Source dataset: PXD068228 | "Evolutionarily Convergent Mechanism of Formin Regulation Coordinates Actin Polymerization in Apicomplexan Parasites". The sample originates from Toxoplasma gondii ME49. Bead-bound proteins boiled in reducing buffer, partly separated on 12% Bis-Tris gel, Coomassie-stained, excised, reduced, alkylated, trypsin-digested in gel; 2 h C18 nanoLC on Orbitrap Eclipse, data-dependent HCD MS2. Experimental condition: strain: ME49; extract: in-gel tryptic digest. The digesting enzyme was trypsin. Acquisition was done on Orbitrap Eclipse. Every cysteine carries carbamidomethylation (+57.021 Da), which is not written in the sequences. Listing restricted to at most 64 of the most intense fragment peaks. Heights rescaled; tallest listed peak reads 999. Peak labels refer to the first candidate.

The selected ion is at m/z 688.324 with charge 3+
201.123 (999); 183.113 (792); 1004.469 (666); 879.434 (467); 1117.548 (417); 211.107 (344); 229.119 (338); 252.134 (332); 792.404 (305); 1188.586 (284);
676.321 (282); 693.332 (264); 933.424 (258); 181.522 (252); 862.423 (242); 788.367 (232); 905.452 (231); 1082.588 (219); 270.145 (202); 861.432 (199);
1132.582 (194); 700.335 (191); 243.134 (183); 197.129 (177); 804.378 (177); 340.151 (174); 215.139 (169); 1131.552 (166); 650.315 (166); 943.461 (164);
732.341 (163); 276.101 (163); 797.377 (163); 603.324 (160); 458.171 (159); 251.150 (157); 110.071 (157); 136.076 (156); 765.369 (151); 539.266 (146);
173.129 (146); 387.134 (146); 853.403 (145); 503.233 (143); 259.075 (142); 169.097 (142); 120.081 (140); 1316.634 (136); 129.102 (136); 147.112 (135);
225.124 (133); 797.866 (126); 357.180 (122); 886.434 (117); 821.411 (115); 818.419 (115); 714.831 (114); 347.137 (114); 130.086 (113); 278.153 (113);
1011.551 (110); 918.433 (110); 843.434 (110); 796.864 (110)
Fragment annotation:
201.123	a2
1004.469	y8
1117.548	y9
211.107	b2-H2O
229.119	b2
1188.586	y10
676.321	y5
933.424	y7
804.378	y6
340.151	b3-H2O
650.315	y11-NH3^2
732.341	y12^2
110.071	imm(H)
539.266	y4
853.403	y14^2
120.081	imm(F)
1316.634	y11
129.102	y1-H2O
147.112	y1
821.411	y14-CH4SO^2
347.137	M[+15.9949]QA internal
130.086	y1-NH3
278.153	y2
796.864	y13^2
Ranking: {"EVELEM[+15.9949]QALAEQHNFMK": 0.99}
Calculated monoisotopic mass: 2061.9500 Da
Protein match: Rhoptry neck protein RON1 (RON1, A0A125YHF5)
Position in protein: 272-288
Order not shown by the fragments: E1-V2, N14-F15